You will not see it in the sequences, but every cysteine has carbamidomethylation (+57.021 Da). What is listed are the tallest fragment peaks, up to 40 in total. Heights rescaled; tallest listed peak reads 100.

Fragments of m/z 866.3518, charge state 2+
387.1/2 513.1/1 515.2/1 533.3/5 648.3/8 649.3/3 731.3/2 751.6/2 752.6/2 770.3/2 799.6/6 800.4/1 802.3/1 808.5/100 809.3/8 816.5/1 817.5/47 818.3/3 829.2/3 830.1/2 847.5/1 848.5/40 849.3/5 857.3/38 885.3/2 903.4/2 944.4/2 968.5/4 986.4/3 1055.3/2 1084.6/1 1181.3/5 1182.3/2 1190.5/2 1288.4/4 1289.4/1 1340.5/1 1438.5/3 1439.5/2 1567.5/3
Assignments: y4 = 533.3, y5 +D = 648.3, y6 +T(ph) = 829.2, y10 = 1288.4, b8 = 903.4, y6-98 = 731.3, y8-18 = 1055.3, y10-98 = 1190.5, b7-18 = 770.3, b8-18 = 885.3, b9-98 = 986.4, b10-18 = 1181.3, b12-18 = 1438.5, b13-18 = 1567.5, prec-98(2+) = 817.5, prec-18(2+) = 857.3, y5 iso1 = 649.3, y6 iso1 = 830.1
Ranking:
  ETNVSKEDT(ph)DQEEK [high]
PTMs: phosphorylation on T9
Molecular formula: C65H107N18O35P
Theoretical neutral mass: 1730.6884 Da
Precursor mass error: +0.4 ppm
Bonds covered: 4 of 13
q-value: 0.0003

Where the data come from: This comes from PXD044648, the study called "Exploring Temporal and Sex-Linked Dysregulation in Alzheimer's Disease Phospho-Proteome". The analysed material came from Mus musculus. Hippocampus lysed in 2% SDS with protease/phosphatase inhibitors, FASP digestion with LysC/trypsin, C18 desalting, TiO2 phosphopeptide enrichment; 300 ng injected, randomized; NanoAcquity UPLC with Orbitrap Elite LC-MS/MS. Sample details: material: hippocampus; time: 9 months of age; extract: TiO2-enriched phosphopeptides. Protease: trypsin. Instrument used: LTQ Orbitrap Elite. Fragmentation used: CID. The fragment scans are low resolution (about ±0.5 m/z).